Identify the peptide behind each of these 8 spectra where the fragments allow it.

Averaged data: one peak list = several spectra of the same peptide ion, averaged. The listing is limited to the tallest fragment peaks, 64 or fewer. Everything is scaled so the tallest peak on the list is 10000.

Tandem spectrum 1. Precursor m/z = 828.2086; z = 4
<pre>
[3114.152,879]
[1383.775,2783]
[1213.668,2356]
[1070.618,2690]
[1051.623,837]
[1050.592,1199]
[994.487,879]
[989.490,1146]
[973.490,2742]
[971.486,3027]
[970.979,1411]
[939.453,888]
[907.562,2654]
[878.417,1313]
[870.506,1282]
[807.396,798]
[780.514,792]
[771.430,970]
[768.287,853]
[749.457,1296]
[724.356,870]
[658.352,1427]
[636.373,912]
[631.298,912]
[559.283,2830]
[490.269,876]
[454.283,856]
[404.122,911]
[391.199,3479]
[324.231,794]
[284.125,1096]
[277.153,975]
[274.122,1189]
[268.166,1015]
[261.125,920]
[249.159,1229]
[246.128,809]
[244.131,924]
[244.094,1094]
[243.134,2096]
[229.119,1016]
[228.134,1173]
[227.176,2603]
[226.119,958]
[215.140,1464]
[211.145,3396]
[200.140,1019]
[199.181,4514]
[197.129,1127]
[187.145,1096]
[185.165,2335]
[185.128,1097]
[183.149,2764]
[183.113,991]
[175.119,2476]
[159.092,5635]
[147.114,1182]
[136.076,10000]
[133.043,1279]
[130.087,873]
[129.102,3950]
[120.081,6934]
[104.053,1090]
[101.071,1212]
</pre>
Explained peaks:
mz,ion
147.11,y1 +K
559.28,y5
658.35,y6 +V
771.43,y7 +L
870.51,y8 +V
1213.67,y11 +TEI
1383.78,y13 +GI
907.56,b8
454.28,b8++
1070.62,b9 +Y
129.10,y1-H2O
130.09,y1-NH3
268.17,b5-H2O++
185.17,a2
324.23,PLI internal
391.20,QYV internal
404.12,NEC[Carbamidomethyl] internal
490.27,QYVV internal
101.07,immonium Q
133.04,immonium C(cam)
136.08,immonium Y
Candidate: LVDKPLIQYVVNEC[Carbamidomethyl]IAAGITEIVLVTHSSK (confidence 0.90)
PTMs: carbamidomethylation on C14
Calculated monoisotopic mass: 3308.8054 Da
Bonds covered: 9 of 29

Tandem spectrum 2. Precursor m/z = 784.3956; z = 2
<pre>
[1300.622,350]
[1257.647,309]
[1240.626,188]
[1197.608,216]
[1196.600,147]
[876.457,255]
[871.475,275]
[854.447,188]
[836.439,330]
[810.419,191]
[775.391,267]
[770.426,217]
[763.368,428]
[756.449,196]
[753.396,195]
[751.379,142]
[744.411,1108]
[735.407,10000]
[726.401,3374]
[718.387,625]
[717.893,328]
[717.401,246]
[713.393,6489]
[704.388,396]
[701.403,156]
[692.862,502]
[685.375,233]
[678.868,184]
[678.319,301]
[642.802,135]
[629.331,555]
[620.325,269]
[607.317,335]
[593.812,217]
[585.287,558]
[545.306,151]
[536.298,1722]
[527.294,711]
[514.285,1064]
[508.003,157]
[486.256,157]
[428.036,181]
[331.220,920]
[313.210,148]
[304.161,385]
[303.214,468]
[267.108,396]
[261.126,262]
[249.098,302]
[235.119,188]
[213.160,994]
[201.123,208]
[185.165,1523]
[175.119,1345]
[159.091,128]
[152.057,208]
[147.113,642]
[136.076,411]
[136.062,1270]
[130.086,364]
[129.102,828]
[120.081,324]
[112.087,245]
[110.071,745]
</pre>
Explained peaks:
mz,ion
175.12,y1 +R
331.22,y2 +R
701.40,y5 +QLE
585.29,y9++
642.80,y10++ +D
678.32,y11++ +A
213.16,b2 +LV
486.26,b5 +ADS
313.21,y2-H2O
770.43,y6-H3PO4
871.48,y7-H3PO4
536.30,y9-H3PO4++
593.81,y10-H3PO4++
1257.65,y11-H3PO4
629.33,y11-H3PO4++
678.87,y12-H3PO4++
185.17,a2
735.41,p-H3PO4++
775.39,p-H2O++
201.12,SI internal
527.29,QLER internal
112.09,immonium R-NH3
Candidate: LVADSITS[Phospho]QLERR (confidence 0.85) / LVADSIT[Phospho]SQLERR (confidence 0.15)
The fragments leave the site open.
PTMs: phosphorylation on S8
Calculated monoisotopic mass: 1566.7767 Da
Bonds covered: 7 of 12

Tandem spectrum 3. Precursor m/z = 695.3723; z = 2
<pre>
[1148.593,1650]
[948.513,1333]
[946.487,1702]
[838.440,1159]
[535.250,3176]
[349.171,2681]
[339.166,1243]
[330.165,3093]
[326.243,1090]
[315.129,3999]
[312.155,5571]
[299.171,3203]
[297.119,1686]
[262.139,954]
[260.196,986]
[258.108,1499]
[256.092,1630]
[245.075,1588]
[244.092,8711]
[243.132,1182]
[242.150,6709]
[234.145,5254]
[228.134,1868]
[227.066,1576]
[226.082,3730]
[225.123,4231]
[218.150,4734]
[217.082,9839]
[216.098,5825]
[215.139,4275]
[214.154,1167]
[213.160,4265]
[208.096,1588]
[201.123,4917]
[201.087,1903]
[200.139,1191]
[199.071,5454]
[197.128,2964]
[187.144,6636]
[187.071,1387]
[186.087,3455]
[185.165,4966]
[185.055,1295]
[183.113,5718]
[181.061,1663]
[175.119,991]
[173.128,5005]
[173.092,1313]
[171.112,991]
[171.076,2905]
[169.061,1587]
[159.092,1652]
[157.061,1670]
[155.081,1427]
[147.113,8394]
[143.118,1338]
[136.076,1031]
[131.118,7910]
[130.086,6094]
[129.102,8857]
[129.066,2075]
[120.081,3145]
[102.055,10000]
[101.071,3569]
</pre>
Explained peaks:
mz,ion
147.11,y1 +K
260.20,y2 +L
948.51,y8
1148.59,y10 +AE
242.15,b2 +LQ
129.10,y1-H2O
130.09,y1-NH3
225.12,b2-NH3
214.15,a2
101.07,immonium Q
102.06,immonium E
120.08,immonium F
Candidate: LQAEGLFDQQLK (confidence 0.90)
PTMs: none
Calculated monoisotopic mass: 1388.7300 Da
Bonds covered: 4 of 11

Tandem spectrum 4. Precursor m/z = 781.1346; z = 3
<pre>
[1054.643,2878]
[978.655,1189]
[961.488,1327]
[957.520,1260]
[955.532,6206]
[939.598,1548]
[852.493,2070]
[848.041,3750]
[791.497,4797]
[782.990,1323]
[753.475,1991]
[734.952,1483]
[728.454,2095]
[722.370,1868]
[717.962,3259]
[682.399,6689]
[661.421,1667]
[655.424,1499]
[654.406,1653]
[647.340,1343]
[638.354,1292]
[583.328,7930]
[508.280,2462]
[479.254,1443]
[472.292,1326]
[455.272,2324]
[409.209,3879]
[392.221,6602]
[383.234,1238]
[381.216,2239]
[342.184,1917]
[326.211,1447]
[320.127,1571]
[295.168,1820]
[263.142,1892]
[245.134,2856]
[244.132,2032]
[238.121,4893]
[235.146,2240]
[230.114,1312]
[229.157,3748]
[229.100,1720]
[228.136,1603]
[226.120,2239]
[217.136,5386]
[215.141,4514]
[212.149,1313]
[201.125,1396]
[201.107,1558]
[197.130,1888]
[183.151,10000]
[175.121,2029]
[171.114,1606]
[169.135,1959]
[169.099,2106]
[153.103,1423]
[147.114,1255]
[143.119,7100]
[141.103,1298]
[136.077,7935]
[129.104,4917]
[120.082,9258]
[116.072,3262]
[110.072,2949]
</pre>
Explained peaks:
mz,ion
295.17,y2 +LY
392.22,y3 +P
479.25,y4 +S
647.34,y6 +PA
978.66,b9
661.42,b12++ +LTE
717.96,b13++ +L
791.50,b14++ +F
848.04,b15++ +L
782.99,b14-NH3++
120.08,immonium F
136.08,immonium Y
Candidate: LRLSGKPLLLTELFLPASPLY (confidence 0.90)
PTMs: none
Calculated monoisotopic mass: 2340.3821 Da
Bonds covered: 8 of 20

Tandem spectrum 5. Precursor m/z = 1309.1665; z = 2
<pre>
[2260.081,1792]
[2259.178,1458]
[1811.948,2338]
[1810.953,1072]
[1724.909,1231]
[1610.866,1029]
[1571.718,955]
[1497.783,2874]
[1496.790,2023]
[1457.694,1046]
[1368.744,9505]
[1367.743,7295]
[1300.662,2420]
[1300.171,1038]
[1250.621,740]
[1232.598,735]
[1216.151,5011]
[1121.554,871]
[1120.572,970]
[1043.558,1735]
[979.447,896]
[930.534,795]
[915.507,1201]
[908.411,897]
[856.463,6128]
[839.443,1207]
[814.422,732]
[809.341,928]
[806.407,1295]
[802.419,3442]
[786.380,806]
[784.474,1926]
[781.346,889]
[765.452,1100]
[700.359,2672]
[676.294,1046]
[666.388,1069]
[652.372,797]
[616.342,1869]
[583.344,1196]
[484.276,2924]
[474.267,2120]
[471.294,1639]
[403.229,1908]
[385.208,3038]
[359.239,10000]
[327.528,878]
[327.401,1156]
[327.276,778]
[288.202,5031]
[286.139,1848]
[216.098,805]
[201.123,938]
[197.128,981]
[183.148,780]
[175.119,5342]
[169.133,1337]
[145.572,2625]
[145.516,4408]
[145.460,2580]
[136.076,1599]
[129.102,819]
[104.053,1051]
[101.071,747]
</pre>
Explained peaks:
mz,ion
175.12,y1 +R
288.20,y2 +L
403.23,y3 +D
616.34,y5 +NV
802.42,y6 +W
915.51,y7 +I
1043.56,y8 +Q
1367.74,y11 +PNI
1496.79,y12 +E
1724.91,y14 +N[Deamidated]L
1811.95,y15 +S
201.12,b2 +LS
806.41,b7
1121.55,b10 +SN[Deamidated]L
676.29,b6-NH3
1232.60,b11-H2O
1300.17,p-H2O++
1300.66,p-NH3++
101.07,immonium Q
136.08,immonium Y
1368.74,y11 iso1
1497.78,y12 iso1
Candidate: LSSQYNLSN[Deamidated]LEPNIQIWNVDLR (confidence 0.50) / LSSQYNLSNLEPN[Deamidated]IQIWNVDLR (confidence 0.50)
The fragments leave the site open.

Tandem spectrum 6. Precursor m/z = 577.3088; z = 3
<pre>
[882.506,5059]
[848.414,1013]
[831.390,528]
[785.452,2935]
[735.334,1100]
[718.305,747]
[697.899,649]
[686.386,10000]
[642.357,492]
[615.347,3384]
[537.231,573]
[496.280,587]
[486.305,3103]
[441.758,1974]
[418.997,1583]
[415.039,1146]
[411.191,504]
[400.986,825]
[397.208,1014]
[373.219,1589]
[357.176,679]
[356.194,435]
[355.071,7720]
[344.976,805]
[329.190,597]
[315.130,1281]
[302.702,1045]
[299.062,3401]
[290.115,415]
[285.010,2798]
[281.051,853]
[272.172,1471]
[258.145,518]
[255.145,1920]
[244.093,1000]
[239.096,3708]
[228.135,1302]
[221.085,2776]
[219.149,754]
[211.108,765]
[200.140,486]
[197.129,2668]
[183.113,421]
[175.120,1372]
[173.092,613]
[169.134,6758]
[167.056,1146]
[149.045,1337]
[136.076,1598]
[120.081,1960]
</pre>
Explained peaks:
mz,ion
175.12,y1 +R
272.17,y2 +P
373.22,y3 +T
486.31,y4 +I
615.35,y5 +E
686.39,y6 +A
785.45,y7 +V
882.51,y8 +P
441.76,y8++
228.14,b2 +LN
357.18,b3 +E
735.33,b7
848.41,b8 +L
255.15,y2-NH3
356.19,y3-NH3
211.11,b2-NH3
411.19,b4-NH3
718.31,b7-NH3
831.39,b8-NH3
200.14,a2
169.13,PV-CO internal
197.13,PV internal
244.09,NE internal
258.15,SGL internal
315.13,NEA internal
397.21,PVAE internal
136.08,immonium Y
Candidate: LNEAYSGLPVAEITPR (confidence 0.99)
PTMs: none
Calculated monoisotopic mass: 1728.9046 Da
Bonds covered: 11 of 15

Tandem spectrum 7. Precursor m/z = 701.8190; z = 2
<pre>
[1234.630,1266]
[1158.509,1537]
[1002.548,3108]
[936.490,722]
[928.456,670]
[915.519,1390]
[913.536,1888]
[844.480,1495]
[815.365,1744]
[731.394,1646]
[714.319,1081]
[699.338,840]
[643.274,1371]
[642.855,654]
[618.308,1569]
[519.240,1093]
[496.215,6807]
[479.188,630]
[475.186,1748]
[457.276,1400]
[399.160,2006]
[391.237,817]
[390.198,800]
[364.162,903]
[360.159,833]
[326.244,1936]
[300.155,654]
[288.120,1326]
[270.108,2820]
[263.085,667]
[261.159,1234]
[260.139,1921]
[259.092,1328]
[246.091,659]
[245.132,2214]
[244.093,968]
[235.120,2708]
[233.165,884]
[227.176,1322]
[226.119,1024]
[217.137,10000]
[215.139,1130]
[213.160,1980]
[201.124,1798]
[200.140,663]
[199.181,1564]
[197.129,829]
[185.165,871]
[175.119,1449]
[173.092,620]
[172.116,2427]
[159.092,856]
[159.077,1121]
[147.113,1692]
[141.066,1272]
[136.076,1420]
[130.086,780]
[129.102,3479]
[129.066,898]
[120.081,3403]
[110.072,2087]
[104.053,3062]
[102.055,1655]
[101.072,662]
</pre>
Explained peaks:
mz,ion
399.16,y3 +HEN
496.22,y4 +P
643.27,y5 +F
714.32,y6 +A
815.37,y7 +T
928.46,y8 +L
1158.51,y10 +DD
245.13,b2 +MI
360.16,b3 +D
475.19,b4 +D
244.09,y2-H2O
479.19,y4-NH3
217.14,a2
364.16,PHE internal
102.06,immonium E
104.05,immonium M
110.07,immonium H
120.08,immonium F
Candidate: MIDDLTAFPHEN (confidence 0.99)
PTMs: none
Calculated monoisotopic mass: 1401.6235 Da
Bonds covered: 8 of 11

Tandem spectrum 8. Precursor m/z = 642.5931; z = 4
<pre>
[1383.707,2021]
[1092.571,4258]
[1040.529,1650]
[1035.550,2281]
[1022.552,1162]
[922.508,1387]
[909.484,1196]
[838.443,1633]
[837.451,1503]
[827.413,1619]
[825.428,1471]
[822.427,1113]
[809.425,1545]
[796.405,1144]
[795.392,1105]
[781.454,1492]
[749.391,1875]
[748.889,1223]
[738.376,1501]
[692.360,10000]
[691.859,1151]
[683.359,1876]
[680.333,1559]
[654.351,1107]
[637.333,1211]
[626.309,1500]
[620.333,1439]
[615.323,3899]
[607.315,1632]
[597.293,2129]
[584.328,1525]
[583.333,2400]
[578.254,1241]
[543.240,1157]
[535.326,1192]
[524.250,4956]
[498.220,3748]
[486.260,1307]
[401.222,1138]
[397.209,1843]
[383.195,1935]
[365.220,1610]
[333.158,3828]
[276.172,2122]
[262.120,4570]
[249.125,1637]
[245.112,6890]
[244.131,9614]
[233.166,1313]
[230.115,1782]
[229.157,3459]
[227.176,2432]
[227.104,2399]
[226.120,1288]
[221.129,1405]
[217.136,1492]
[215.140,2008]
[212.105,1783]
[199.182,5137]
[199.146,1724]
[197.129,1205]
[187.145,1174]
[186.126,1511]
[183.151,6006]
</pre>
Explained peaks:
mz,ion
524.25,y4
637.33,y5 +L
738.38,y6 +T
825.43,y7 +S
1035.55,y9 +PL
1092.57,y10 +G
615.32,y11++ +H
1383.71,y13 +PG
692.36,y13++
748.89,y14++ +I
822.43,y15++ +F
922.51,y17++ +VT
227.18,b2 +LL
1022.55,b20++
683.36,y13-H2O++
199.18,a2
383.20,PLGD internal
498.22,PLGDD internal
597.29,PLGDDV internal
749.39,y14++ iso1
Candidate: LLPLGDDVTFIPGHGPLSTLGYER (confidence 0.99)
PTMs: none
Calculated monoisotopic mass: 2566.3431 Da
Bonds covered: 12 of 23

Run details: Sample: Escherichia coli. The method of fragmentation was HCD.